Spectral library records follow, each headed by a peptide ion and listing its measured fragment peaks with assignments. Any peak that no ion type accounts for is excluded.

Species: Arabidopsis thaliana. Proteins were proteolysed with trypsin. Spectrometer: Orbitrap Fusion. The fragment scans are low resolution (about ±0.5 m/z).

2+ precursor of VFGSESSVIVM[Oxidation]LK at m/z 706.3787
219.03 <100> [a2]
247.04 <59> [b2]
304.03 <34> [b3]
373.16 <17> [b4-H2O]
403.15 <16> [y7^2+]
407.12 <24> [y3]
506.27 <37> [y4]
657.07 <19> [y12^2+]
805.41 <18> [y7]
892.57 <62> [y8]
893.53 <30> [y8 isotope]
1108.52 <16> [y10]
1165.59 <98> [y11]
1166.62 <56> [y11 isotope]
ID confidence: 99%

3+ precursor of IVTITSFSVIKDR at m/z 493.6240
175.10 <32> [y1]
185.13 <100> [a2]
213.18 <31> [b2]
418.19 <14> [y3]
423.07 <10> [y11^3+]
475.20 <12> [b9^2+]
476.27 <22> [y8^2+]
526.94 <82> [y9^2+]
531.39 <32> [y4]
532.19 <12> [y4 isotope]
597.38 <14> [b6-H2O]
630.29 <20> [y5]
633.91 <33> [y11^2+]
717.47 <39> [y6]
864.49 <29> [y7]
951.60 <37> [y8]
952.48 <9> [y8 isotope]
1052.62 <96> [y9]
1053.55 <21> [y9 isotope]
ID confidence: 99%

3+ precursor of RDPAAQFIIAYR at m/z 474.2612
129.14 <25> [a1]
157.07 <41> [y1-H2O]
175.18 <38> [y1]
185.07 <30> [b3^2+]
272.20 <26> [b2]
338.14 <17> [y2]
409.17 <35> [y3]
440.33 <40> [b4]
456.18 <32> [y7^2+]
511.21 <48> [b5]
522.33 <100> [y4]
523.28 <23> [y4 isotope]
618.34 <17> [y5-NH3]
635.42 <56> [y5]
639.37 <70> [b6]
640.43 <23> [b6 isotope]
782.47 <43> [y6]
786.42 <60> [b7]
787.44 <19> [b7 isotope]
ID confidence: 99%

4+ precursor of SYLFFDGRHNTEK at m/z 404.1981
136.07 <48> [Imm-Y]
147.06 <17> [y1]
223.10 <100> [a2]
233.14 <18> [b2-H2O]
251.17 <12> [b2]
387.12 <10> [b6^2+]
421.21 <16> [y7^2+]
479.17 <13> [y8^2+]
552.25 <19> [y9^2+]
616.89 <6> [y10-H2O^2+]
626.15 <5> [y10^2+]
956.51 <5> [y8]
ID confidence: 99%

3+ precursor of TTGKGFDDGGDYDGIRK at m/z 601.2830
175.07 <38> [a2]
185.06 <25> [b2-H2O]
203.06 <50> [b2]
237.13 <32> [y4^2+]
286.19 <25> [y2-NH3]
376.18 <56> [y6^2+]
473.23 <100> [y4]
490.63 <57> [y9^2+]
588.29 <71> [y5]
595.38 <38> [prec-H2O^3+]
707.74 <27> [y13^2+]
771.76 <25> [y14^2+]
800.79 <56> [y15^2+]
819.83 <23> [b16-NH3^2+ or b16-H2O^2+]
866.40 <20> [y7]
1051.52 <50> [b11]
1052.33 <25> [b11 isotope]
ID confidence: 99%